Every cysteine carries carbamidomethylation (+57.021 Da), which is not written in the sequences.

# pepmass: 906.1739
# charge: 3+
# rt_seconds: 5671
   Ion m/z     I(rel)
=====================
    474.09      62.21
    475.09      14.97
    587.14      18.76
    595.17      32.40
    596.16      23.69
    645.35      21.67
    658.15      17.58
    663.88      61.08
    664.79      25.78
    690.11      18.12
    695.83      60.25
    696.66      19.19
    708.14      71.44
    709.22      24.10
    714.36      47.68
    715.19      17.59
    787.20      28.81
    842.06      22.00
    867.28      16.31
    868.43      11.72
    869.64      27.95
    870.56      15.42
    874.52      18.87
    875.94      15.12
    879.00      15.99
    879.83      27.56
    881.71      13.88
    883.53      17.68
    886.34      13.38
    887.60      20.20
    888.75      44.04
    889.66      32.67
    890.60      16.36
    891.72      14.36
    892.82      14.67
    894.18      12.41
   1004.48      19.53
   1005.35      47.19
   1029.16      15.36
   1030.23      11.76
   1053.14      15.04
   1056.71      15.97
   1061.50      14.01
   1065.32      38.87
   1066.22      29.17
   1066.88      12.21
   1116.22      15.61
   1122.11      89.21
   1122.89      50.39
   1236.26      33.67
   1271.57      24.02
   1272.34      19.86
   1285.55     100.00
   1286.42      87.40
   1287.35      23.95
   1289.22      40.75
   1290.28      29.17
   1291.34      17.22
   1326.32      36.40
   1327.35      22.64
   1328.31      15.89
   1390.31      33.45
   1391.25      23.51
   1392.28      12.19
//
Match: SPSPLLLPAQDAVTPLSELEAIDLVK - strong, 90%
PTMs: none | Calculated monoisotopic mass: 2715.4946 Da | Explained intensity: 54% | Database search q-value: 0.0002 | Neutral mass: 2715.500 Da | Order not shown by the fragments: S1-L6, P8-Q10, D11-V13, P15-L16, E18-L19, D23-L24
Labelled peaks: 474.09 y4 | 587.14 y5 +I | 658.15 y6 +A | 787.20 y7 +E | 1029.16 y9 +EL | 1116.22 y10 +S | 1326.32 y12 +PL | 663.88 y12 2+ | 714.36 y13 2+ +T | 1005.35 y19 2+ | 1061.50 y20 2+ +L | 595.17 b6 | 708.14 b7 +L | 1004.48 b10 +PAQ | 645.35 b13 2+ +DAV | 1390.31 b14 +T | 695.83 b14 2+ | 1065.32 b21 2+ | 1122.11 b22 2+ +I | 1236.26 b24 2+ +DL | 1285.55 b25 2+ +V | 690.11 b7-H2O | 475.09 y4 isotope | 709.22 b7 isotope | 1030.23 y9 isotope | 1327.35 y12 isotope | 1391.25 b14 isotope

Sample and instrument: Digest: trypsin. Fragmentation method: CID. Fragment tolerance: 0.5 m/z.